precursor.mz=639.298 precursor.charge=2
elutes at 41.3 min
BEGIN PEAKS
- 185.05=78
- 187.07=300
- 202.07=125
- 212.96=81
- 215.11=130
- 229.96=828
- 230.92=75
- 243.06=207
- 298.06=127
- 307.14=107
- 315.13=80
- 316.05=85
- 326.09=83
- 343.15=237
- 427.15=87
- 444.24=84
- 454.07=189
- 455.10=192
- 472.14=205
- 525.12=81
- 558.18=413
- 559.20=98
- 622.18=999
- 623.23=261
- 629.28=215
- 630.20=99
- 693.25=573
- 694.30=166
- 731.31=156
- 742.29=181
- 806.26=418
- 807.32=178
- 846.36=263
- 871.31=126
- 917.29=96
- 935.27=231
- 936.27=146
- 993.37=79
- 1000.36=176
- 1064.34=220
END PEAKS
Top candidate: DNLELAPAM[Oxidation]C[Carbamidomethyl]K (almost certain)
Backbone bonds with an ion: 7 of 10
Species: Exaiptasia diaphana
Precursor neutral mass: 1276.581 Da
Order taken from the database: D1-N2, A8-M9, C10-K11
Explained peaks:
BEGIN PEAKS
- 185.05=78 ?
- 187.07=300 ?
- 202.07=125 a2
- 212.96=81 b2-NH3
- 215.11=130 ?
- 229.96=828 b2
- 230.92=75 ?
- 243.06=207 ?
- 298.06=127 ?
- 307.14=107 y2
- 315.13=80 a3
- 316.05=85 ?
- 326.09=83 b3-NH3
- 343.15=237 b3
- 427.15=87 ?
- 444.24=84 ?
- 454.07=189 y3 or b4-H2O
- 455.10=192 b4-NH3
- 472.14=205 b4
- 525.12=81 y4
- 558.18=413 ?
- 559.20=98 ?
- 622.18=999 y5
- 623.23=261 y5 isotope
- 629.28=215 ?
- 630.20=99 ?
- 693.25=573 y6
- 694.30=166 y6 isotope
- 731.31=156 ?
- 742.29=181 ?
- 806.26=418 y7
- 807.32=178 ?
- 846.36=263 ?
- 871.31=126 ?
- 917.29=96 y8-H2O
- 935.27=231 y8
- 936.27=146 y8 isotope
- 993.37=79 ?
- 1000.36=176 ?
- 1064.34=220 ?
END PEAKS

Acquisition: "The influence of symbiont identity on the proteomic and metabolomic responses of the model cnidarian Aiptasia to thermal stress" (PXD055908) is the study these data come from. The sample under study is from Exaiptasia diaphana. Sample conditions: material: host tissue fraction (symbionts removed). Enzyme used for proteolysis: trypsin. MS instrument: Orbitrap Fusion Lumos | fragmentation: HCD. Low-resolution MS/MS; allow 0.5 m/z on fragment masses.